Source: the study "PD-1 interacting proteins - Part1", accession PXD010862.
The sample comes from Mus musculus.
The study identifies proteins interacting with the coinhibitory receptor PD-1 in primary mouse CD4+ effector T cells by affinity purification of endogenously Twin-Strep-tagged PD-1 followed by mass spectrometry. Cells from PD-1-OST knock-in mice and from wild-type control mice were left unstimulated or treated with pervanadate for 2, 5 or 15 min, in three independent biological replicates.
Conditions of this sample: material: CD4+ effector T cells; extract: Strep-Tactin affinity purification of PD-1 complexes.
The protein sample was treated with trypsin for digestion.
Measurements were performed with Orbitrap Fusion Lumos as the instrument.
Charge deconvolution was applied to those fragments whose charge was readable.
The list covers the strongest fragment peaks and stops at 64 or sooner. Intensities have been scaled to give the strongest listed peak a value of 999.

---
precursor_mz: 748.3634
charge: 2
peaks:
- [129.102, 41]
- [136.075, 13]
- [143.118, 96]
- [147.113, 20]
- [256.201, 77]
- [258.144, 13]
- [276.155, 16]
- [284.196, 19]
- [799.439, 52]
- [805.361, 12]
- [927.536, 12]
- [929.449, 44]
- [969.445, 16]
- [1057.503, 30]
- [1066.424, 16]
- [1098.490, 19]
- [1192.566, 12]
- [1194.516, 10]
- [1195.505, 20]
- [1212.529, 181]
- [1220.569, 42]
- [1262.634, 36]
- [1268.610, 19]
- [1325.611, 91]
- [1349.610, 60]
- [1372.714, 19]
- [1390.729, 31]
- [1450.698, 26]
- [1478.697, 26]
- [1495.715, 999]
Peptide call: [Carbamidomethyl]-ILNEMRDQYEK
Certainty: moderate, 80%
Close rivals: none
Annotated peaks: 147.113 is y1 | 276.155 is y2 | 969.445 is y7 | 1098.490 is y8 | 1212.529 is y9 | 1325.611 is y10 | 284.196 is b2 | 929.449 is b7 | 1057.503 is b8 | 1220.569 is b9 | 1349.610 is b10 | 129.102 is y1-H2O | 258.144 is y2-H2O | 1194.516 is y9-H2O | 1195.505 is y9-NH3 | 143.118 is a1 | 256.201 is a2 | 1495.715 is prec | 136.075 is imm Y